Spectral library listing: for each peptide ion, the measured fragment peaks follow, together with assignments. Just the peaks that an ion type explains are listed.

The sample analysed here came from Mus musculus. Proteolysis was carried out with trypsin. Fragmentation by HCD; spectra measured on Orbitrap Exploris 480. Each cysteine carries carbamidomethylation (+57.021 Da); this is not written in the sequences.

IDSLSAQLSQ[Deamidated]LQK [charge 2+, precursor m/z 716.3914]
> 129.102|569 (y1-H2O+)
> 130.086|277 (y1-NH3+)
> 147.113|563 (y1+)
> 201.123|456 (a2+)
> 229.117|648 (b2+)
> 254.150|337 (LSA-H2O internal)
> 258.145|167 (y2-NH3+)
> 272.160|185 (LSA internal)
> 298.139|555 (b3-H2O+)
> 316.150|585 (b3+)
> 388.255|235 (y3+)
> 499.289|313 (y4-H2O+)
> 517.299|167 (y4+)
> 604.330|492 (y5+)
> 699.404|999 (y6-H2O+)
> 828.447|201 (b8+)
> 845.463|313 (y7+)
> 916.509|458 (y8+)
> 1003.539|931 (y9+)
> 1203.655|213 (y11+)
> 1318.686|171 (y12+)
Assignment confidence: fairly high
Competing matches: IDSLSAQLSQLQ[Deamidated]K [very low]

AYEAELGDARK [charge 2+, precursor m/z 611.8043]
> 129.102|233 (y1-H2O+)
> 130.086|124 (y1-NH3+)
> 136.076|685 (Imm-Y)
> 147.113|245 (y1+)
> 159.076|370 (DA-CO internal)
> 187.071|653 (DA internal)
> 207.113|999 (a2+)
> 235.108|513 (b2+)
> 293.113|119 (YE internal)
> 330.131|65 (EAE internal)
> 364.151|259 (b3+)
> 374.251|503 (y3+)
> 435.189|74 (b4+)
> 485.752|73 (y9-H2O++)
> 546.300|461 (y5+)
> 659.384|474 (y6+)
> 788.426|391 (y7+)
> 859.463|622 (y8+)
> 970.490|94 (y9-H2O+)
> 988.505|475 (y9+)
Assignment confidence: high